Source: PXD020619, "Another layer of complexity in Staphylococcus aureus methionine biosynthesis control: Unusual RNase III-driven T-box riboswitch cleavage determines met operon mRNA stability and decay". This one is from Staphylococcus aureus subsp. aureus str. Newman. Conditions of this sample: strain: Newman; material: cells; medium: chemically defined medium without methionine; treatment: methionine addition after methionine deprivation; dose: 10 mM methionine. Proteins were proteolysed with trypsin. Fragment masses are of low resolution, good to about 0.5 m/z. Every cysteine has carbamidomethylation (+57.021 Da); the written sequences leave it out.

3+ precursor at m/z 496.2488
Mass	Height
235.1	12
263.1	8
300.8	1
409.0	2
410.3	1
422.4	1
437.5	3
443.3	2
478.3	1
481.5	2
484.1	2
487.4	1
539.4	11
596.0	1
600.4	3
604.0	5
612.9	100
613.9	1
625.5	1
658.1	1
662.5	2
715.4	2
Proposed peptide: YVFSFKDPNANGK
Confidence in the match: very high, 99%
Not ruled out: none in contention
PTMs: none
Chemical formula: C69H99N17O20
Calculated mass: 1485.7252 Da
Mass error: -0.4 ppm
Cleavages seen: 3 of 12
Protein: Uncharacterized lipoprotein SAV2368 (SAV2368, Q99RQ9)
Residues: 171-183
Species: Staphylococcus aureus
Peak assignments: 235.1 (a_2), 263.1 (b_2), 409.0 (y_11^3+), 539.4 (y_10^2+), 600.4 (y_6), 604.0 (y_11-H2O^2+), 612.9 (y_11^2+)